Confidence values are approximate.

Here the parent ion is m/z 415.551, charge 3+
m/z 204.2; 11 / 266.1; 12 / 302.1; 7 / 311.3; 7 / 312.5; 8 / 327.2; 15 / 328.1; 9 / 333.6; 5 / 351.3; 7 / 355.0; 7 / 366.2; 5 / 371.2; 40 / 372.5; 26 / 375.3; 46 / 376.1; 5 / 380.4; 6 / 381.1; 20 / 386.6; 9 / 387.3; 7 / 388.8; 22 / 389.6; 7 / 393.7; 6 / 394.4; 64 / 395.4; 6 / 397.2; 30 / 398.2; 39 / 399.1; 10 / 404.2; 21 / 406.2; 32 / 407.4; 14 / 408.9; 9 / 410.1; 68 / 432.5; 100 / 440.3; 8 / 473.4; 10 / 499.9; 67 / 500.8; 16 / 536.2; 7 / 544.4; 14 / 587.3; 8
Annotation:
- y2 +HR, 312.5
- y3 +Q, 440.3
- y4 +M[Oxidation], 587.3
- y5^2 +N, 351.3
- b2 +DK[TMT6plex], 473.4
- b3 +A, 544.4
- b5-18^2, 394.4
Leading candidate: DK[TMT6plex]ANM[Oxidation]QHR
Conf.: confident
Calculated monoisotopic mass: 1243.6294 Da
Intensity explained: 15%
Backbone bonds with an ion: 5 of 7
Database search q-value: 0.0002
Measured neutral mass: 1243.631 Da
Residues whose order the peaks leave open: D1-K2, H7-R8

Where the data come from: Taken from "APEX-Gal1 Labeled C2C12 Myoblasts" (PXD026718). The sample was sourced from Mus musculus. The study looks for cell-surface interaction partners of the glycan binding protein galectin-1 in mouse myoblasts, since these interactions influence myogenic differentiation. A proximity labeling (APEX) galectin-1 construct biotinylated nearby proteins, which were enriched on streptavidin and quantified by TMT-multiplexed LC-MS/MS. The sample: strain: C2C12; material: myoblast cells; treatment: APEX-galectin-1 proximity labeling; extract: streptavidin enrichment of biotinylated proteins. Proteolysis: trypsin. Instrument used: Orbitrap Fusion. Fragmentation used: CID. MS2 resolution: low (0.5 m/z tolerance).